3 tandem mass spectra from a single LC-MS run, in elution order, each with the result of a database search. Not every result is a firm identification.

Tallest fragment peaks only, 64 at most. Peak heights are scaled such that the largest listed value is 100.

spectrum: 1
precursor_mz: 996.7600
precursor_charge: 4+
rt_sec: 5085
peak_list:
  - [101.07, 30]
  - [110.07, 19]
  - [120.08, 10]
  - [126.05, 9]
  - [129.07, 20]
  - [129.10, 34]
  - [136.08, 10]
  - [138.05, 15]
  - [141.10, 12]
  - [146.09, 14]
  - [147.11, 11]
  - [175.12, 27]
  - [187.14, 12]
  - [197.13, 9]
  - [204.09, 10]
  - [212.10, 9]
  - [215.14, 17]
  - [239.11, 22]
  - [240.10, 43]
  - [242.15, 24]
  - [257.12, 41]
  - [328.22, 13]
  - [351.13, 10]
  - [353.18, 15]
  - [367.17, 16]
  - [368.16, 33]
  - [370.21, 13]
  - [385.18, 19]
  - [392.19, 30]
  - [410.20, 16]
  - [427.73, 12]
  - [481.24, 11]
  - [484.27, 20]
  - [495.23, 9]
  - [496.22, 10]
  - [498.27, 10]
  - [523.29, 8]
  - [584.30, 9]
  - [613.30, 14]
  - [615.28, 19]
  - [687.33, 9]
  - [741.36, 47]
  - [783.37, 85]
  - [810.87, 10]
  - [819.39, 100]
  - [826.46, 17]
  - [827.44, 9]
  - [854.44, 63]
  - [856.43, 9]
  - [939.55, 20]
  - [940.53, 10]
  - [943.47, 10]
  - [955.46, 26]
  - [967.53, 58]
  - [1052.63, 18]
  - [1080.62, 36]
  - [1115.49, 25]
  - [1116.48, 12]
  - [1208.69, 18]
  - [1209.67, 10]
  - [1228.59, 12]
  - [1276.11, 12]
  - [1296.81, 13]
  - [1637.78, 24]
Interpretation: RAQQEQLLLQKQLQQQQQQPPSQLC[+57.0215]TAPASSHER at M+1 [15%]; else RAQQEQLLLQKQLQQQQQQ[+0.9840]PPSQLC[+57.0215]TAPASSHER [10%]; else RAQQEQLLLQKQ[+0.9840]LQQQQQQPPSQLC[+57.0215]TAPASSHER [10%]; else RAQQEQLLLQKQLQ[+0.9840]QQQQQPPSQLC[+57.0215]TAPASSHER [10%]
Peak assignments (best match):
- imm. Q, 101.07
- imm. H, 110.07
- y1, 175.12
- internal-QL, 242.15
- internal-QQ, 257.12
- internal-QLQ, 370.21
- internal-QQQ, 385.18
- y7^2, 392.19
- internal-QPPS, 410.20
- b7^2, 427.73
- b4, 484.27
- internal-QLQQ, 498.27
- internal-PPSQL, 523.29
- b5, 613.30
- y5, 615.28
- b6, 741.36
- y7, 783.37
- y15-17^2, 810.87
- y15^2, 819.39
- a7, 826.46
- b7, 854.44
- y9, 955.46
- b8, 967.53
- a9, 1052.63
- b9, 1080.62
- y10, 1115.49
- b10, 1208.69
- y11, 1228.59
- y15, 1637.78

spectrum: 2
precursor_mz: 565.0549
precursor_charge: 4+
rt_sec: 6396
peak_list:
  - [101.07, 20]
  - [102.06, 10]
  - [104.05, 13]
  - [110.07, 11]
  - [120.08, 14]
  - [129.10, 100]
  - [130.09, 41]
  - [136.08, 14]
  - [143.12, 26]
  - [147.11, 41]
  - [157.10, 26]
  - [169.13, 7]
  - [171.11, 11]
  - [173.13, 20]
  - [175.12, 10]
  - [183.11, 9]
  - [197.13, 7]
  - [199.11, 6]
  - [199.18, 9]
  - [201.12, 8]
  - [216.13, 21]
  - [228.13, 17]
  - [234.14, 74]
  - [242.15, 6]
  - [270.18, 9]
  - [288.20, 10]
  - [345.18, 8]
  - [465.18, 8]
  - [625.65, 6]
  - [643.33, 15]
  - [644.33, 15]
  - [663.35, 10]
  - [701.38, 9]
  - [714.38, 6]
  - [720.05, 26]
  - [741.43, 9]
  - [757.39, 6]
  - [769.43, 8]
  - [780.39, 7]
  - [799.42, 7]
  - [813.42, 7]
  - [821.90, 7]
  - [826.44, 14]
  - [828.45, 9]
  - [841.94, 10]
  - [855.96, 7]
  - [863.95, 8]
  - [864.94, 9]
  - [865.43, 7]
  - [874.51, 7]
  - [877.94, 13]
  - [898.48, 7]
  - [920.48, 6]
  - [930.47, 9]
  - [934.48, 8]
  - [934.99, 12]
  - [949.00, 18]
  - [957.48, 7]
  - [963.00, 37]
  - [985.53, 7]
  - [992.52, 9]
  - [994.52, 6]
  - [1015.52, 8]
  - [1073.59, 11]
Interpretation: VGLLQREEMQAQLRELESK [90%]
Mods: none; Formula: C95H165N29O32S; Source protein: SUN domain-containing protein 2 (SUN2, Q9UH99); Species: Homo sapiens
Peak assignments:
- imm. Q, 101.07
- imm. E, 102.06
- imm. M, 104.05
- a2, 129.10
- y1-17, 130.09
- internal-GL-28, 143.12
- y1, 147.11
- b2, 157.10
- internal-GL, 171.11
- y2-18, 216.13
- y2, 234.14
- internal-LQ, 242.15
- b3, 270.18
- y3-18, 345.18
- y15^3, 625.65
- y16^3, 663.35
- y18^3, 720.05
- y14-18^2, 864.94
- y14-17^2, 865.43
- y7, 874.51
- y8-17, 985.53
- y16^2, 994.52
- y9, 1073.59

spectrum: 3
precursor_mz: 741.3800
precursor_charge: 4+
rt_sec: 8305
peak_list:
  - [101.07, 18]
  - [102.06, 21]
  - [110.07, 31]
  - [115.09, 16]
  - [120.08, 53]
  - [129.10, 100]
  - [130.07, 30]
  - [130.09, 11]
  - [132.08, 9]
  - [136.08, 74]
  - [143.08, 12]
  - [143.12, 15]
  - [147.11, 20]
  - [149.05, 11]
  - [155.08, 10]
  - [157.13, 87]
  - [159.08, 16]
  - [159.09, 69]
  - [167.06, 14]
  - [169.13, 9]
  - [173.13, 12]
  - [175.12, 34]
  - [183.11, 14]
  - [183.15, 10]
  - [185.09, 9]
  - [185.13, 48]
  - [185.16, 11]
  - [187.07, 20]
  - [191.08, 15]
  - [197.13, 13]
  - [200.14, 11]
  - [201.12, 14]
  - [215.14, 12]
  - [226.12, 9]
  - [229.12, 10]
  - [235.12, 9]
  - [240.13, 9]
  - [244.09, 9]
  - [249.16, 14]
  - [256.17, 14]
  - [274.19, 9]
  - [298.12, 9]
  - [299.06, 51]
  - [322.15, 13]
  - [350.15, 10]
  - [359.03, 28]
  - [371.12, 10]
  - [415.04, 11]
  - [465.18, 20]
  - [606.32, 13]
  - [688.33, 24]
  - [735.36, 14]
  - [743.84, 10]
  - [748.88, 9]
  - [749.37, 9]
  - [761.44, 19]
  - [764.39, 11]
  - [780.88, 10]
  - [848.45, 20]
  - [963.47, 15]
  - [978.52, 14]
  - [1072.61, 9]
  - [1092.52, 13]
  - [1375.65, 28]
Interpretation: ALAAADPHKADLVWQPWEDLESSREK [90%]
Mods: none; Formula: C132H200N36O42; Source protein: Mitotic deacetylase-associated SANT domain protein (MIDEAS, Q6PJG2); Species: Homo sapiens
Peak assignments:
- imm. Q, 101.07
- imm. E, 102.06
- imm. H, 110.07
- y1-18, 129.10
- y1-17, 130.09
- y1, 147.11
- a2, 157.13
- imm. W, 159.09
- b2, 185.13
- b3, 256.17
- internal-DPH, 350.15
- y5, 606.32
- y11^2, 688.33
- y6, 735.36
- y12-17^2, 743.84
- y7, 848.45
- y8, 963.47
- y9, 1092.52
- y11, 1375.65

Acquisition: Species of origin: Homo sapiens. Experimental condition: material: peripheral blood mononuclear cells; treatment: untreated control; extract: nuclear proteins; method: Q Exactive LC-MS/MS. The proteins were cleaved with trypsin. Method used for fragmentation: HCD.